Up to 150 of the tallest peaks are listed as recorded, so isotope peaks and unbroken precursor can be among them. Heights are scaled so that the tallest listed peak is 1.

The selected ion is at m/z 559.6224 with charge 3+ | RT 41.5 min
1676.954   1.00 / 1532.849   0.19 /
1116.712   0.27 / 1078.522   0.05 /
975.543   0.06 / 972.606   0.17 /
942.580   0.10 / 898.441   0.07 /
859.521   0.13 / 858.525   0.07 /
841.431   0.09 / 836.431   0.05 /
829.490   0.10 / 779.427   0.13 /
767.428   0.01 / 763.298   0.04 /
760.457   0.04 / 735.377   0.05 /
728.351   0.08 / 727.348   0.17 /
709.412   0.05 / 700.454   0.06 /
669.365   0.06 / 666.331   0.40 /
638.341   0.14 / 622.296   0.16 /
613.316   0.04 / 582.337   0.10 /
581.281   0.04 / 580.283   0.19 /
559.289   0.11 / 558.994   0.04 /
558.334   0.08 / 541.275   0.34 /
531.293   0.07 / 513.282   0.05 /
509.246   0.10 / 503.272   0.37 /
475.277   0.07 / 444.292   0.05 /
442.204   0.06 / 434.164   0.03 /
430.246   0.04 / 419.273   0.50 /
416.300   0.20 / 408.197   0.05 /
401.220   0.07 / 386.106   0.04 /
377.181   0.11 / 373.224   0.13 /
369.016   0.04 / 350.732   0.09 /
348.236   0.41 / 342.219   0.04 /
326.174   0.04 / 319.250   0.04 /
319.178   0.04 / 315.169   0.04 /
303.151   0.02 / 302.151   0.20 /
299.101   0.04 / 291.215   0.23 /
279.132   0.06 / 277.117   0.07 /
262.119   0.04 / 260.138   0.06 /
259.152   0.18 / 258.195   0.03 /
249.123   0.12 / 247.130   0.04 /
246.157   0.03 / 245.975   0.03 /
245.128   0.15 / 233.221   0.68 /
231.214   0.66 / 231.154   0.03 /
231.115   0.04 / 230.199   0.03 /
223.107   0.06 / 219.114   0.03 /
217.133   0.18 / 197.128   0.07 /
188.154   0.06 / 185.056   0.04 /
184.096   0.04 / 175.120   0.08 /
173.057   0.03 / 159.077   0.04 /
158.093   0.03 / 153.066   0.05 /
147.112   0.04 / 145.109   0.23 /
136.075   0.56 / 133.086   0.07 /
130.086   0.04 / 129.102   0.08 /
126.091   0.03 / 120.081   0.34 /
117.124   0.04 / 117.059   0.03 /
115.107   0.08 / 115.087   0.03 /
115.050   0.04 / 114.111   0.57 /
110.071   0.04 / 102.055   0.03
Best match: [+144.1021]-NPFYIGGDSYAGK[+144.1021] [50%]; else [+144.1021]-NPFYLGGDSYAGK[+144.1021] [50%]
These differ only by I and L, which have the same mass.
Fragment matches for the leading candidate: tag reporter = 114.111, tag reporter = 115.107, Imm-F = 120.081, Imm-Y = 136.075, tag ion = 145.109, a1 = 231.154, b1 = 259.152, y1 = 291.215, y2 = 348.236, y3 = 419.273, a3 = 475.277, b3 = 503.272, y4 = 582.337, a4 = 638.341, b4 = 666.331, y5 = 669.365, b5 = 779.427, b6 = 836.431, y7 = 841.431, y8 = 898.441

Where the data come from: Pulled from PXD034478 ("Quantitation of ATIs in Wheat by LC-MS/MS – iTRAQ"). The study's record names Triticum aestivum and Triticum turgidum subsp. durum. Amylase/trypsin inhibitors (ATIs) were silenced in common wheat (Bobwhite, by RNAi) and durum wheat (Svevo, by CRISPR-Cas9 editing), and controls and silenced lines were compared by several LC-MS/MS quantitation approaches. In this iTRAQ dataset each durum or common wheat repetition combined the control cultivar (two channels) and one silenced line (two channels) in a 4-plex, fractionated into 12 high-pH fractions. Recorded for this sample: material: wholemeal flour (grain); extract: total extractable protein (50% 1-propanol, Tris-HCl, DTT), tryptic peptides; itraq mix: control cultivar (114, 116) and ATI-silenced line (115, 117). Protease: trypsin. These spectra were measured on Q Exactive HF.